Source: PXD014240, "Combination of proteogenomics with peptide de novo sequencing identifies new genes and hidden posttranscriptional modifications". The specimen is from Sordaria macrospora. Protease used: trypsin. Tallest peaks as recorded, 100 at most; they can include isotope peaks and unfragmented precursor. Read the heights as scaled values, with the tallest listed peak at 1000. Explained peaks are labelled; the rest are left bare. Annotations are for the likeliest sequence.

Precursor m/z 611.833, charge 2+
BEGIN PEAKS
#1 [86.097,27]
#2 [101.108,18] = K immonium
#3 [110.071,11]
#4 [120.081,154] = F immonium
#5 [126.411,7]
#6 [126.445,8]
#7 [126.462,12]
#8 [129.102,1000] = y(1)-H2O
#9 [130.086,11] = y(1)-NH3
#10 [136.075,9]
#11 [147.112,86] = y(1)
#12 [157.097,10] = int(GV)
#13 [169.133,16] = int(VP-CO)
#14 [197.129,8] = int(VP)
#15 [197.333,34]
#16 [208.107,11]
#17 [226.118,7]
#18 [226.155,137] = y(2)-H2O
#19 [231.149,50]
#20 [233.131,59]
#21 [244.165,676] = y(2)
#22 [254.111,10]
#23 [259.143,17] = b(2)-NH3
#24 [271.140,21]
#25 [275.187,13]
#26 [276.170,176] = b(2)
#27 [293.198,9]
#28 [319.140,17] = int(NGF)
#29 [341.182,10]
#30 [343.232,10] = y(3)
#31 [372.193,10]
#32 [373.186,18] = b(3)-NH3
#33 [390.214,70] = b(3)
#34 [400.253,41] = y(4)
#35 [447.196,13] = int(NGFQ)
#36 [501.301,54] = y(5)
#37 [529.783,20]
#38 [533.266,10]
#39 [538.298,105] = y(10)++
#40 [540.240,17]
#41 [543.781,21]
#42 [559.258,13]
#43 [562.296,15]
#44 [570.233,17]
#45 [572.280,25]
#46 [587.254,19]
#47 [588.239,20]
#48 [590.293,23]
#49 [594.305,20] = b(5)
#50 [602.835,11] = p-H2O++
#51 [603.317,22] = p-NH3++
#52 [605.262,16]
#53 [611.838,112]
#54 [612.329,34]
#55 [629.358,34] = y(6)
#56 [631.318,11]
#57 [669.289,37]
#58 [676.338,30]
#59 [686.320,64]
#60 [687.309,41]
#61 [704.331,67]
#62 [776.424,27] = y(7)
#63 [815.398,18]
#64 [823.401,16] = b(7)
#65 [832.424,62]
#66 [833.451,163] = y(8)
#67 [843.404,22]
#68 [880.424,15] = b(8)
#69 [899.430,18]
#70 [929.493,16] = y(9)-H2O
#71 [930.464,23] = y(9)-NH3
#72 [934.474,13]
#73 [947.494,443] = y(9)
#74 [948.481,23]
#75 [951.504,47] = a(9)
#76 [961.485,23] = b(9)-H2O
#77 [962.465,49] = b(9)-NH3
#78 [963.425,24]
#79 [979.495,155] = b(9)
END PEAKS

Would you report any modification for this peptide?
No.

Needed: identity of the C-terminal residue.
K (lysine).

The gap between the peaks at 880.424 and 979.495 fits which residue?
Gap of 99.071 observed, consistent with residue mass 99.068 for valine (V).

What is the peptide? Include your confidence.
FKNGFQTGVPK
Estimated probability: 99%

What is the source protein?
Ribosomal protein L37 (SMACR_05410, A0A8S8ZMG4), residues 74 to 84.